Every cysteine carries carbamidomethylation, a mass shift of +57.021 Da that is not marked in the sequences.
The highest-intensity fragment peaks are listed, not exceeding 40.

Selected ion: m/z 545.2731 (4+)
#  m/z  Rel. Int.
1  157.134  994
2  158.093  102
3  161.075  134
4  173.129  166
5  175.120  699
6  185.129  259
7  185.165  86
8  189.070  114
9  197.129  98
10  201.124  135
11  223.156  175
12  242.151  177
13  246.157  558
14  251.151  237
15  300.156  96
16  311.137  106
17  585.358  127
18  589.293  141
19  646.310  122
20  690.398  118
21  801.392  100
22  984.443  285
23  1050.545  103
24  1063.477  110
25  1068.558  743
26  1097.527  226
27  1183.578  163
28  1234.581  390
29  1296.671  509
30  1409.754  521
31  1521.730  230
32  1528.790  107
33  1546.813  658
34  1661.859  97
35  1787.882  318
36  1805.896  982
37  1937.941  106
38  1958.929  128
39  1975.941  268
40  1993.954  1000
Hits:
1. AIGMGSDHLLDHLLSGDRDR: confident
Chemical formula: C90H148N30O31S
Backbone bonds with an ion: 9 of 19
Protein: Phosphoglycolate phosphatase (gph1, A0ABY3YVZ8)
Residues: 45-64
Order taken from the database: A1-I2, G5-D7, H12-D19
Fragment matches:
| m/z | ion |
|---|---|
| 157.134 | a2 |
| 158.093 | y1-NH3 |
| 161.075 | int(GM-CO) |
| 173.129 | int(LS-CO) |
| 175.120 | y1 |
| 185.129 | b2 |
| 189.070 | int(GM) |
| 201.124 | int(LS) |
| 223.156 | int(HL-CO) |
| 242.151 | b3 |
| 251.151 | int(HL) |
| 646.310 | y17 3+ |
| 801.392 | y7-NH3 |
| 1050.545 | y9-H2O |
| 1068.558 | y9 |
| 1183.578 | y10 |
| 1296.671 | y11 |
| 1409.754 | y12 |
| 1528.790 | y13-H2O |
| 1546.813 | y13 |
| 1787.882 | y16-H2O |
| 1805.896 | y16 |
| 1975.941 | y18-H2O |
| 1993.954 | y18 |

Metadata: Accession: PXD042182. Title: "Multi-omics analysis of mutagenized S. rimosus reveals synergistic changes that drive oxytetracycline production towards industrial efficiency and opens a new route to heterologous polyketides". organism=Streptomyces rimosus subsp. rimosus. Conditions of this sample: material: cells. enzyme=trypsin. Acquisition was done on Q Exactive HF. Fragment peaks have been charge-reduced to 1+ wherever their charge could be determined.